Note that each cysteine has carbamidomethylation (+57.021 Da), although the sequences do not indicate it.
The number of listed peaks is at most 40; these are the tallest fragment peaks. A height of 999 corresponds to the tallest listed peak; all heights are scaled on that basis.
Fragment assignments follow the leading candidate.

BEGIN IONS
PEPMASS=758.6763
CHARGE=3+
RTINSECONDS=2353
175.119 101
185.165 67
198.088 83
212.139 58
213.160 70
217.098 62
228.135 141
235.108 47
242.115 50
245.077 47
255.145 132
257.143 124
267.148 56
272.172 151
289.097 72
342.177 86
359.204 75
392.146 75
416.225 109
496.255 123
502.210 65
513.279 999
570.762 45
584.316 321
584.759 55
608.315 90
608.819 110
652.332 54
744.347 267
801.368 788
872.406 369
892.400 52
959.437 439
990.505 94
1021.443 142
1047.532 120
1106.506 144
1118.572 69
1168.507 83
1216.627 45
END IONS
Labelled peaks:
175.119: y1
217.098: int FS-H2O
228.135: b2
235.108: int FS
242.115: int PGS
245.077: int DE
255.145: y2-NH3
257.143: y5^2
272.172: y2
289.097: int AGC
342.177: b3
359.204: y3
392.146: int FDE
416.225: y4
496.255: y5-NH3
502.210: b4
513.279: y5
584.316: y6
584.759: b9^2
744.347: y7
801.368: y8
872.406: y9
892.400: b7
959.437: y10
1021.443: b8
1106.506: y11
1168.507: b9
Ranking:
1) INNCKFDEFFSAGCAPGSPR (0.99)
PTMs: only the fixed ones
Elemental formula: C98H144N28O31S2
Theoretical neutral mass: 2272.9994 Da
Cleavages seen: 16 of 19
Source protein: Serotransferrin (TF, Q29443)
Protein positions: 494-513
Protein's organism: Bos taurus

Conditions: The biological material was derived from Mus musculus. EVs isolated from conditioned media of GAN-KP cells; proteins analysed by LC-MS/MS on a Q Exactive and searched against SwissProt Mus musculus. Recorded for this sample: strain: GAN-KP gastric cancer cells; material: extracellular vesicles from conditioned medium. For digestion, trypsin was used. The spectra were recorded on Q Exactive.